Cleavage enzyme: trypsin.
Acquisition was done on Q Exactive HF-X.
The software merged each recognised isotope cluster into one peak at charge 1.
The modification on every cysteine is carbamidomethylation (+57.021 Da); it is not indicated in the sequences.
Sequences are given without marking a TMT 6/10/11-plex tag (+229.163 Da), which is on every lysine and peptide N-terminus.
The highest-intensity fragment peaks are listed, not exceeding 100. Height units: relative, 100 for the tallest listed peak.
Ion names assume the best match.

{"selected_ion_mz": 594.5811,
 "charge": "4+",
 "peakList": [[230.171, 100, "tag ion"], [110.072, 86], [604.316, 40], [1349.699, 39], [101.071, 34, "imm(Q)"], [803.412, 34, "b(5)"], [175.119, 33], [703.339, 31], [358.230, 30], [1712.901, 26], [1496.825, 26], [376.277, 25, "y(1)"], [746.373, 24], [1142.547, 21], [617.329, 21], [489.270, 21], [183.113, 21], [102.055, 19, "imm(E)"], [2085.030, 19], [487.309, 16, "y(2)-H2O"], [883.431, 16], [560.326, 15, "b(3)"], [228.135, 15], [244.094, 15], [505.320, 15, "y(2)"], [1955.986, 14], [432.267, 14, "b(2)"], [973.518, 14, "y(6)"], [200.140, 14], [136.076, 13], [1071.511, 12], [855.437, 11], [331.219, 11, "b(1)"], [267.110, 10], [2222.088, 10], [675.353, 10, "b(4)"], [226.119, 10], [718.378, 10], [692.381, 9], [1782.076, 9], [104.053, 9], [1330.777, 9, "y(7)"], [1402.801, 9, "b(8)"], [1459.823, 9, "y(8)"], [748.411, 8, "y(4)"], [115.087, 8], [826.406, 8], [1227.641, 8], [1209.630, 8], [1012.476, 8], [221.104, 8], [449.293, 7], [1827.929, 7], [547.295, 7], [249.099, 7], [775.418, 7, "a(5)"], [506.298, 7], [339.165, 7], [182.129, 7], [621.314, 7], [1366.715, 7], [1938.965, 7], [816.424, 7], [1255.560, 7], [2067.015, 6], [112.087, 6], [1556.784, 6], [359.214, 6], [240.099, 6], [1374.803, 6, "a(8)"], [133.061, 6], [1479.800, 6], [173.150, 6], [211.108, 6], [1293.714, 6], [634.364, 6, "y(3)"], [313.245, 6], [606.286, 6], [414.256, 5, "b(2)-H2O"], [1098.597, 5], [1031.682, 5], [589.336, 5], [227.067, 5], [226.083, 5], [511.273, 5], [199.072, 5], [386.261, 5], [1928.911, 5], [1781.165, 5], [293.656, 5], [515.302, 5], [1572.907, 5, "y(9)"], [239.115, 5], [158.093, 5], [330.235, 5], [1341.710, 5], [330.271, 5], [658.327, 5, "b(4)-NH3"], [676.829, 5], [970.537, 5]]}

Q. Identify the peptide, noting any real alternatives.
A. TTQDQLEKPQNEEK - 99%

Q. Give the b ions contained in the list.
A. b1, b2, b3, b4, b5 and b8.

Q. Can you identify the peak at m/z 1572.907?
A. Peak at m/z 1572.907, assigned y(9): the last 9 residues (LEKPQNEEK), charge 1+.